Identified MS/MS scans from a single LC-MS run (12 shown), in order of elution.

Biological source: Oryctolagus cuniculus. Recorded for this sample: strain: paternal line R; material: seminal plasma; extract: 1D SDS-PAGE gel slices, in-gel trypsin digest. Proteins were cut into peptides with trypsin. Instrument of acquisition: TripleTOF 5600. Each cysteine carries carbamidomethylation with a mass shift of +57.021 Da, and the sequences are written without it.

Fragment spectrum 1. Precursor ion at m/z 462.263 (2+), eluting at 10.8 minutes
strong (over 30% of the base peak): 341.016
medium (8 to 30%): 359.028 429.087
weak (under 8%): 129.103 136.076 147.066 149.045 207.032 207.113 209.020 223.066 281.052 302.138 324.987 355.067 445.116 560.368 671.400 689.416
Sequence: AYEATLKK
Match confidence: fairly high
Lower-ranked matches: nothing close
Annotation: y5 = 560.368, y6 = 689.416, y1-H2O = 129.103, y6-H2O = 671.400, a2 = 207.113, imm(Y) = 136.076

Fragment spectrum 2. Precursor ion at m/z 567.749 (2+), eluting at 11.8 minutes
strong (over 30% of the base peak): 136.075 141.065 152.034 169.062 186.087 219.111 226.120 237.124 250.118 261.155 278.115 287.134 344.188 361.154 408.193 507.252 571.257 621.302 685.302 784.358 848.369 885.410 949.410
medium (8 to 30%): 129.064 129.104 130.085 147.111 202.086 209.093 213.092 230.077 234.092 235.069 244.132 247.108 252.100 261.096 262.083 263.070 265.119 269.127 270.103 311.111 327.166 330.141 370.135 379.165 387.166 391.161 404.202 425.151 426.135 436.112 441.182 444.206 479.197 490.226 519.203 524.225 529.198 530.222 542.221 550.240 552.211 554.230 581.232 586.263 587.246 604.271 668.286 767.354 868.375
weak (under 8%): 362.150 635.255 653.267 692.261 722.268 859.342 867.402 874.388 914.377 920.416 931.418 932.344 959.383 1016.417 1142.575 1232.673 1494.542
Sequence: GQTYNYM[Oxidation]NK
Match confidence: high
Lower-ranked matches: nothing close
Annotation: y1 = 147.111, y2 = 261.155, y3 = 408.193, y4 = 571.257, y5 = 685.302, y6 = 848.369, y7 = 949.410, b2 = 186.087, b3 = 287.134, y1-H2O = 129.104, y1-NH3 = 130.085, y2-NH3 = 244.132, y3-NH3 = 391.161, y4-NH3 = 554.230, y5-CH4SO = 621.302, y7-CH4SO = 885.410, y8-H2O^2 = 530.222, b2-NH3 = 169.062, b3-H2O = 269.127, internal-TYN-H2O = 361.154, internal-TYN = 379.165, internal-NYM[Oxidation] = 425.151, imm(Y) = 136.075

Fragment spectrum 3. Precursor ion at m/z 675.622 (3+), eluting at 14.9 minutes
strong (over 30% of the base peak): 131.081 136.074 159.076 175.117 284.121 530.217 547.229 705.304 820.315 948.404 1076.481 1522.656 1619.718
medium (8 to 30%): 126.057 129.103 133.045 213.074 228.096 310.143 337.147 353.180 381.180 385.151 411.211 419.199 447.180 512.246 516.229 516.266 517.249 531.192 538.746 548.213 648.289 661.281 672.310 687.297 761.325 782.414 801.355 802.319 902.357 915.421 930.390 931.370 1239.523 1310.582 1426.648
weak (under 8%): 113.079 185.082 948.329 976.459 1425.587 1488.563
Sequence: SASCPPDAYKQDGTPCDR
Match confidence: high
Lower-ranked matches: nothing close
Annotation: y1 = 175.117, y4 = 547.229, y5 = 648.289, y6 = 705.304, y7 = 820.315, y9 = 1076.481, y9^2 = 538.746, y10 = 1239.523, y11 = 1310.582, y12 = 1425.587, y13 = 1522.656, y14 = 1619.718, b2 = 159.076, y6-H2O = 687.297, y7-H2O = 802.319, y8-H2O = 930.390, y14-H2O^2 = 801.355, b3-H2O = 228.096, b9-H2O = 931.370, a2 = 131.081, internal-PPDA = 381.180, imm(C(cam)) = 133.045, imm(Y) = 136.074

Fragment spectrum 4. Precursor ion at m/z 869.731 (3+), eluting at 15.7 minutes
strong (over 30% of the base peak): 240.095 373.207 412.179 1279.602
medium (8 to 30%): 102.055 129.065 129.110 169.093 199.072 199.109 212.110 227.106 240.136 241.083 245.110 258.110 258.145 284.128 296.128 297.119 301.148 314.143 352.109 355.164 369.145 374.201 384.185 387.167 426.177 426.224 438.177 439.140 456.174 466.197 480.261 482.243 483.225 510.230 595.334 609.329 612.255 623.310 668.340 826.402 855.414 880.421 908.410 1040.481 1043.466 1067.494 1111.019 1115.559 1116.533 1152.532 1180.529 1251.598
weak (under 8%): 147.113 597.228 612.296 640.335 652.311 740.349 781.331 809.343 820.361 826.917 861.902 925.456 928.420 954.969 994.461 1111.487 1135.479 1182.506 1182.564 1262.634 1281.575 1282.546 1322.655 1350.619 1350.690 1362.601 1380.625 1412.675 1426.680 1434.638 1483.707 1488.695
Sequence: EQESPEGQAPAADQETSKDHVPEK
Match confidence: fairly high
Lower-ranked matches: nothing close
Annotation: y1 = 147.113, y3 = 373.207, y5 = 609.329, y12 = 1412.675, y13 = 1483.707, y15^2 = 826.402, y16^2 = 861.902, y20^2 = 1067.494, y21^2 = 1111.019, b2 = 258.110, y2-H2O = 258.145, y10-NH3 = 1152.532, b2-H2O = 240.095, b2-NH3 = 241.083, b3-H2O = 369.145, b4-H2O = 456.174, a1 = 102.055, internal-APA = 240.136, internal-PAAD = 355.164

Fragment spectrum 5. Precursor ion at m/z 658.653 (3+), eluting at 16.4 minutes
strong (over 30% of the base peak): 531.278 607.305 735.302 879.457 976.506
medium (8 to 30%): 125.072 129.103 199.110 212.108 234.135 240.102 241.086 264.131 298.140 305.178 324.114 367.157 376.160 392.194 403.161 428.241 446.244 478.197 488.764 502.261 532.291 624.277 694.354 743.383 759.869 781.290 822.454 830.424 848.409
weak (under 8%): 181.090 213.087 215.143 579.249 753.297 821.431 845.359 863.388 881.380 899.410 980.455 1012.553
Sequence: EQTPGEEQVPGKYPEASK
Match confidence: fairly high
Lower-ranked matches: nothing close
Annotation: y3 = 305.178, y5 = 531.278, y6 = 694.354, y8 = 879.457, y9 = 976.506, y9^2 = 488.764, y14^2 = 759.869, y1-H2O = 129.103, b2-H2O = 240.102, b2-NH3 = 241.086, b7-H2O = 753.297, b8-H2O = 881.380, internal-PEA = 298.140

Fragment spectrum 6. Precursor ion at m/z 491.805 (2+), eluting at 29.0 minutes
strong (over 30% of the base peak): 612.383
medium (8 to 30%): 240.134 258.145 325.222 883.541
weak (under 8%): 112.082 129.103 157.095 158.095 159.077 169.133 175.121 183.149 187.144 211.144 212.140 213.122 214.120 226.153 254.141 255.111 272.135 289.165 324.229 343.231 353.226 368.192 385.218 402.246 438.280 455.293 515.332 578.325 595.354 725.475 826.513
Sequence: VGTIPIINR
Match confidence: high
Lower-ranked matches: nothing close
Annotation: y1 = 175.121, y2 = 289.165, y3 = 402.246, y4 = 515.332, y5 = 612.383, y6 = 725.475, y7 = 826.513, y8 = 883.541, b2 = 157.095, b3 = 258.145, y1-NH3 = 158.095, y2-NH3 = 272.135, y3-NH3 = 385.218, y5-NH3 = 595.354, b3-H2O = 240.134, a2 = 129.103, internal-GT = 159.077, internal-IP-CO = 183.149, internal-IP = 211.144, internal-IPI = 324.229

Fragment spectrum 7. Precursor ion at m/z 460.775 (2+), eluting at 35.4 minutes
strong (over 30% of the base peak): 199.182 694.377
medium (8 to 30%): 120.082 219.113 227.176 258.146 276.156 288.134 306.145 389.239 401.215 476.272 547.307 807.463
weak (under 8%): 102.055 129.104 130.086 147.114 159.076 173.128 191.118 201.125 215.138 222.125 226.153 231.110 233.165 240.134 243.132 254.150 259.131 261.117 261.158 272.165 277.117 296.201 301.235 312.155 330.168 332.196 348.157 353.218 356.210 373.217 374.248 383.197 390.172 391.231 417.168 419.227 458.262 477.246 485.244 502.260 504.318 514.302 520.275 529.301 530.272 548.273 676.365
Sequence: LLFASLEK
Match confidence: high
Lower-ranked matches: nothing close
Annotation: y1 = 147.114, y2 = 276.156, y3 = 389.239, y4 = 476.272, y5 = 547.307, y6 = 694.377, y7 = 807.463, b2 = 227.176, b3 = 374.248, y1-H2O = 129.104, y1-NH3 = 130.086, y2-H2O = 258.146, y2-NH3 = 259.131, y4-H2O = 458.262, y5-H2O = 529.301, y6-H2O = 676.365, b5-H2O = 514.302, a2 = 199.182, internal-AS = 159.076, internal-SL-CO = 173.128, internal-FA-CO = 191.118, internal-SL = 201.125, internal-LE-CO = 215.138, internal-FA = 219.113, internal-LF-CO = 233.165, internal-LE = 243.132, internal-LF = 261.158, internal-FAS-H2O = 288.134, internal-FAS = 306.145, internal-SLE-H2O = 312.155, internal-SLE = 330.168, internal-LFA = 332.196, internal-LFAS = 419.227, imm(E) = 102.055, imm(F) = 120.082

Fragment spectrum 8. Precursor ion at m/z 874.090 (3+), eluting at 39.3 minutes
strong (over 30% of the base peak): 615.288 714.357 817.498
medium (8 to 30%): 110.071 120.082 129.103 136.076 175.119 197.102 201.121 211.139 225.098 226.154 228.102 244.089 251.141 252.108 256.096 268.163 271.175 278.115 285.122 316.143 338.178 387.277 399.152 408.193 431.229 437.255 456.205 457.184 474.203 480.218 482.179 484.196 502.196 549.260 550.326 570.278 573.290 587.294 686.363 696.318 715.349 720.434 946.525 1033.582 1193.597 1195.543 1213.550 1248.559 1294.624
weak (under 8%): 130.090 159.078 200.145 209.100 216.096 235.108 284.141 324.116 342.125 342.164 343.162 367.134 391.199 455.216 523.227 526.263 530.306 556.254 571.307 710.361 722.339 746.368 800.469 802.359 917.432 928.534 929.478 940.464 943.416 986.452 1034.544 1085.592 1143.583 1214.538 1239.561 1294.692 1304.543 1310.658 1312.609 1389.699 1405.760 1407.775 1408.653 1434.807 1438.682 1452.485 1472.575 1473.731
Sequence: YNSHLVPEDGTLTCSEPGIYVLR
Match confidence: fairly high
Lower-ranked matches: nothing close
Annotation: y1 = 175.119, y3 = 387.277, y4 = 550.326, y6 = 720.434, y7 = 817.498, y8 = 946.525, y9 = 1033.582, y10 = 1193.597, y11 = 1294.624, b2 = 278.115, b4 = 502.196, b5 = 615.288, b6 = 714.357, b8 = 940.464, b11 = 1213.550, y2-NH3 = 271.175, y7-NH3 = 800.469, y8-H2O = 928.534, y12-H2O = 1389.699, y13-NH3^2 = 746.368, b4-H2O = 484.196, b11-H2O = 1195.543, a5 = 587.294, a6 = 686.363, internal-GT = 159.078, internal-SH-CO = 197.102, internal-SH = 225.098, internal-PGI = 268.163, internal-PEDG = 399.152, internal-PGIY = 431.229, imm(H) = 110.071, imm(Y) = 136.076

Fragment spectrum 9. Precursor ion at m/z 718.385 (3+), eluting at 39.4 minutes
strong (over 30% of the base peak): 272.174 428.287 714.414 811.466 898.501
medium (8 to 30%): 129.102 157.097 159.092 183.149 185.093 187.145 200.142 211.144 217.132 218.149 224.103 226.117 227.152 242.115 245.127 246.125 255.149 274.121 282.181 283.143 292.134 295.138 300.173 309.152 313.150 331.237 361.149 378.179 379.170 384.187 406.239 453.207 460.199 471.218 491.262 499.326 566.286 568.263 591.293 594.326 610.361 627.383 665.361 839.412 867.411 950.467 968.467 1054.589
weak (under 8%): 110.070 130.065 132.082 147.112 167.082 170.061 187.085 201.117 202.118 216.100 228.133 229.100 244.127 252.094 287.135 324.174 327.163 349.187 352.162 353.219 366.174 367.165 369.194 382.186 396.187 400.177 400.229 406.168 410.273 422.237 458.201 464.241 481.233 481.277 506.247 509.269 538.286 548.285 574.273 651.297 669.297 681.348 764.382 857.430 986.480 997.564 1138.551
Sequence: WLCLSPGATIGVSPSQAPLAK
Match confidence: high
Lower-ranked matches: nothing close
Annotation: y1 = 147.112, y2 = 218.149, y3 = 331.237, y4 = 428.287, y5 = 499.326, y6 = 627.383, y7 = 714.414, y8 = 811.466, y8^2 = 406.239, y9 = 898.501, y10 = 997.564, y11 = 1054.589, b2 = 300.173, b3 = 460.199, b9 = 986.480, y1-H2O = 129.102, y4-H2O = 410.273, y6-NH3 = 610.361, b8-H2O = 867.411, b9-H2O = 968.467, b11-H2O = 1138.551, a2 = 272.174, internal-GV = 157.097, internal-SP-H2O = 167.082, internal-PL-CO = 183.149, internal-SP = 185.093, internal-PL = 211.144, internal-SPG-H2O = 224.103, internal-PGA = 226.117, internal-SPG = 242.115, internal-LC-CO = 246.125, internal-LC = 274.121, internal-APL = 282.181, internal-SQA = 287.135, internal-PSQ-H2O = 295.138, internal-PSQ = 313.150, internal-APLA = 353.219, internal-PSQA = 384.187, internal-PSQAPL = 594.326, imm(W) = 159.092

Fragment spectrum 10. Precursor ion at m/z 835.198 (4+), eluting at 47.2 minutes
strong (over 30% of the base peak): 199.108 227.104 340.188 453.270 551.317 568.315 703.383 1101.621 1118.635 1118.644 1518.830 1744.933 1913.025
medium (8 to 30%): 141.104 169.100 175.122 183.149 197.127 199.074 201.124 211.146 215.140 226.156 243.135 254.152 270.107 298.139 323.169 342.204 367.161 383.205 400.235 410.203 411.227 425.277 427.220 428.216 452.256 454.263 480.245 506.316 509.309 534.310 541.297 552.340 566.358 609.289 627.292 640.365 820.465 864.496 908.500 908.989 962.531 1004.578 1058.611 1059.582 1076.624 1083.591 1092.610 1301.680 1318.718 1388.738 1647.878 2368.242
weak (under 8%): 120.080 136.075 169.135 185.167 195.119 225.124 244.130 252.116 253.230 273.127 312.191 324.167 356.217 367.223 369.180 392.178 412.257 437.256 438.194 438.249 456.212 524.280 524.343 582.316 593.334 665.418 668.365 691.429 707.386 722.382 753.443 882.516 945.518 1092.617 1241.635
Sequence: ESAPLELVLSDGTLPAPELSAEPPSLRPAPGAR
Match confidence: fairly high
Lower-ranked matches: nothing close
Annotation: y1 = 175.122, y4 = 400.235, y6 = 568.315, y11 = 1118.644, y13 = 1318.718, y14^2 = 703.383, y15 = 1518.830, y16 = 1647.878, y17 = 1744.933, y17^3 = 582.316, y18^2 = 908.500, y19 = 1913.025, y22^2 = 1092.610, b6 = 627.292, y4-NH3 = 383.205, y7-NH3 = 707.386, y8-NH3 = 820.465, y9-NH3^2 = 454.263, y10-NH3 = 1004.578, y11-NH3 = 1101.621, y11-NH3^2 = 551.317, y13-NH3 = 1301.680, y14-NH3 = 1388.738, y22-H2O^2 = 1083.591, y24-H2O = 2368.242, y25-NH3^2 = 1241.635, b2-H2O = 199.074, b3-H2O = 270.107, b4-H2O = 367.161, b5-H2O = 480.245, b6-H2O = 609.289, b7-H2O = 722.382, internal-PL-CO = 183.149, internal-TL-H2O = 197.127, internal-PE-CO = 199.108, internal-LS = 201.124, internal-PL = 211.146, internal-TL = 215.140, internal-LE-H2O = 225.124, internal-PE = 227.104, internal-LE = 243.135, internal-APE = 298.139, internal-TLP = 312.191, internal-PAPG = 323.169, internal-PLE = 340.188, internal-ELV = 342.204, internal-LEL = 356.217, internal-APLE = 411.227, internal-PELS = 427.220, internal-PLEL = 453.270, internal-PLELV = 552.340, internal-PLELVL = 665.418

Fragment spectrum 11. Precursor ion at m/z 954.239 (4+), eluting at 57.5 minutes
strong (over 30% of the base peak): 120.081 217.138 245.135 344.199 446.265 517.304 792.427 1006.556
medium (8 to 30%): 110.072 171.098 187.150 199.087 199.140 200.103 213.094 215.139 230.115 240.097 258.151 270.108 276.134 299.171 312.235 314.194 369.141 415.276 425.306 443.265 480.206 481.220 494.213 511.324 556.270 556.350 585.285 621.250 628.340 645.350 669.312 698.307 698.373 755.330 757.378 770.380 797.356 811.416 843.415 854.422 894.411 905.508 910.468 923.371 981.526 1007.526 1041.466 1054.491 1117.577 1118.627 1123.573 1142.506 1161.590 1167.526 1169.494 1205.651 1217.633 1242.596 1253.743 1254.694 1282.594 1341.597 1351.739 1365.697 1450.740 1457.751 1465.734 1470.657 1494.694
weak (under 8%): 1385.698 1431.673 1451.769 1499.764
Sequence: MLVVLLQANRDPDSGIDTAQVEQDAQTLFQAGELK
Match confidence: fairly high
Lower-ranked matches: nothing close
Annotation: y4 = 446.265, y5 = 517.304, y6 = 645.350, y7 = 792.427, y8 = 905.508, y9 = 1006.556, y11 = 1205.651, b2 = 245.135, b3 = 344.199, b4 = 443.265, b5 = 556.350, y6-NH3 = 628.340, y10-NH3 = 1117.577, b17-H2O^2 = 910.468, a2 = 217.138, a4 = 415.276, internal-AQV = 299.171, imm(F) = 120.081

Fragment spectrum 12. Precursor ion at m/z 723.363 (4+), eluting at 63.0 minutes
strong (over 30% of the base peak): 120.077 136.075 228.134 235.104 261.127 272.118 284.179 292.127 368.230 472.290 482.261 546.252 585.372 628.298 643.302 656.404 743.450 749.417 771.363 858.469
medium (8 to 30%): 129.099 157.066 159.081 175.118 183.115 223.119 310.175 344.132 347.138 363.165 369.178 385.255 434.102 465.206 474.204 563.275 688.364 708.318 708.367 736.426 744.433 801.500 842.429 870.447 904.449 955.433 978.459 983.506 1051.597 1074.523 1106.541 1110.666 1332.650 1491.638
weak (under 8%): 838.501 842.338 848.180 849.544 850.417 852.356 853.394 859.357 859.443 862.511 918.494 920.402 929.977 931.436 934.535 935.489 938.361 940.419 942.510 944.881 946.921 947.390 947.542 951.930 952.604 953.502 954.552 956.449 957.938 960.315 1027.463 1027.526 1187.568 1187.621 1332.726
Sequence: AYGAEVAAALDDAVKNMDNLDSALSPLR
Match confidence: fairly high
Lower-ranked matches: nothing close
Annotation: y1 = 175.118, y3 = 385.255, y4 = 472.290, y5 = 585.372, y6 = 656.404, y7 = 743.450, y8 = 858.469, y17^2 = 929.977, b2 = 235.104, b3 = 292.127, b4 = 363.165, y3-NH3 = 368.230, y4-NH3^2 = 228.134, y5-H2O^2 = 284.179, y18-H2O^2 = 978.459, y21-NH3^2 = 1106.541, b5-H2O = 474.204, b19-NH3^2 = 951.930, imm(Y) = 136.075